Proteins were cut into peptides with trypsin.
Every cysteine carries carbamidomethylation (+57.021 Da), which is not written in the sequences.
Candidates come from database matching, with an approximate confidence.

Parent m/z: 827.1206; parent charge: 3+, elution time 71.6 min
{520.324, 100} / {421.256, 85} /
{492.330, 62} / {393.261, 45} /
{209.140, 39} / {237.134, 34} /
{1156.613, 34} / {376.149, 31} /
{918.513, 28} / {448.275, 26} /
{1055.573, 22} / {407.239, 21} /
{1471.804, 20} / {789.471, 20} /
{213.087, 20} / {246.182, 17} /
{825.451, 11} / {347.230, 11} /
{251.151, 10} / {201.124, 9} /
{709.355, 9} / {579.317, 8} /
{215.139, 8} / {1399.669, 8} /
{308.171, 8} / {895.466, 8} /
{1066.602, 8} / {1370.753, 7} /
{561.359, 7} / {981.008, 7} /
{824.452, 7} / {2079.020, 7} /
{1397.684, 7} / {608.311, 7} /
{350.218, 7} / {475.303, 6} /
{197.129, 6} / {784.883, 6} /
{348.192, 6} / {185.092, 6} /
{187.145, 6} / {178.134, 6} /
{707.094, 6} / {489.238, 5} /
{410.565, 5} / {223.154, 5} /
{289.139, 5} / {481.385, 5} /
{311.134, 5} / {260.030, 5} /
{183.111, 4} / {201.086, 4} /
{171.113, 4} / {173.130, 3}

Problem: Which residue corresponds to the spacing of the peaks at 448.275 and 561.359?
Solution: A difference of 113.084 is observed; it matches leucine or isoleucine (L/I), residue mass 113.084.

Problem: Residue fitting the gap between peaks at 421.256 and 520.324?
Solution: Here the gap is 99.068, a match for valine (V) with its residue mass of 99.068.

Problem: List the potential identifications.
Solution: LGLHVPDYITTLTHEDIITTVK
How sure: very strong
Other contenders: none

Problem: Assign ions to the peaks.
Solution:
171.11 b2
173.13 internal TV-CO
183.11 internal TV-H2O
185.09 internal PD-CO
187.15 internal IT-CO
197.13 internal VP
201.12 internal TV
209.14 internal HV-CO
213.09 internal PD
215.14 internal IT
223.15 internal LH-CO
237.13 internal HV
246.18 y2
251.15 internal LH
308.17 internal GLH
347.23 y3
350.22 internal LHV
376.15 internal PDY
393.26 a4
407.24 internal GLHV
421.26 b4
448.28 y4
489.24 internal PDYI
492.33 a5
520.32 b5
561.36 y5
789.47 y7
895.47 b8
918.51 y8
1055.57 y9
1156.61 y10
1370.75 y12
1471.80 y13